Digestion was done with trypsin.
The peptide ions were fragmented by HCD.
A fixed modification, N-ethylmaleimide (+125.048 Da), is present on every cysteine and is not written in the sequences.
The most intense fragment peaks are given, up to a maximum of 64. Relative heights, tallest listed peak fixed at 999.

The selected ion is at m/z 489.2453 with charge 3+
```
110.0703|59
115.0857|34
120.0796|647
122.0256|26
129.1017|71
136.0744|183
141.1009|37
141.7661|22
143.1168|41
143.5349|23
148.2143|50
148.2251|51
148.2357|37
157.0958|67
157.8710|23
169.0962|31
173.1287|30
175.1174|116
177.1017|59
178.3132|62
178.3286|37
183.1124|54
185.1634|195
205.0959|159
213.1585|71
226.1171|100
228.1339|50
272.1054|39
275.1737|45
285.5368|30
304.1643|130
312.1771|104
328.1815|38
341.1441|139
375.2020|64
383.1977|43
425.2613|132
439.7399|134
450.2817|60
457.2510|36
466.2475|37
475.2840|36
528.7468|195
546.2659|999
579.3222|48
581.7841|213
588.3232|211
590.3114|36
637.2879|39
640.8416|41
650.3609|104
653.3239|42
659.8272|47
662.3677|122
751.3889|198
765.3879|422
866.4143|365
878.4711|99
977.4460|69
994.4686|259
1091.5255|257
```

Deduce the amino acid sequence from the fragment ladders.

With m/z 489.2453 and charge 3+, the precursor has a neutral mass of 1464.714 Da.

The y series goes from the C-terminus, and its starting value is water plus a proton (19.018):
y1 175.1174: +156.0996 = R
y2 312.1771: +137.0597 = H
y3 425.2613: +113.0842 = L/I
y4 588.3232: +163.0619 = Y
y5 751.3889: +163.0657 = Y
y6 866.4143: +115.0254 = D
y7 994.4686: +128.0543 = Q
y8 1091.5255: +97.0569 = P
Remainder from the last y ion to MH+: 374.20 = an unread stretch

From the N-terminus, the b series, with one proton (1.007) as its origin:
b2 205.0959: +204.0886 = a gap consistent with F + G
b3 304.1643: +99.0684 = V
b4 375.2020: +71.0377 = A

Putting the steps together: [204.0886]VAPQDYYLHR. This is not a full sequence. Leu and Ile weigh the same, so both are written L.

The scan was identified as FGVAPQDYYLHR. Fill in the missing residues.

The gap of 204.0886 is FG, calculated 204.090.
The peptide's calculated mass is 1464.715 Da.

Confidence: 0.99
Fragment annotation: 110.0703 imm(H) | 120.0796 imm(F) | 129.1017 int GV-CO | 136.0744 imm(Y) | 141.1009 int AP-CO | 157.0958 int GV | 169.0962 int AP | 175.1174 y(1)+ | 177.1017 a(2)+ | 205.0959 b(2)+ | 226.1171 int PQ | 228.1339 int GVA | 304.1643 b(3)+ | 312.1771 y(2)+ | 341.1441 int PQD | 375.2020 b(4)+ | 425.2613 y(3)+ | 546.2659 y(8)++ | 581.7841 y(9)++ | 588.3232 y(4)+ | 659.8272 y(11)++ | 751.3889 y(5)+ | 866.4143 y(6)+ | 977.4460 y(7)-NH3+ | 994.4686 y(7)+ | 1091.5255 y(8)+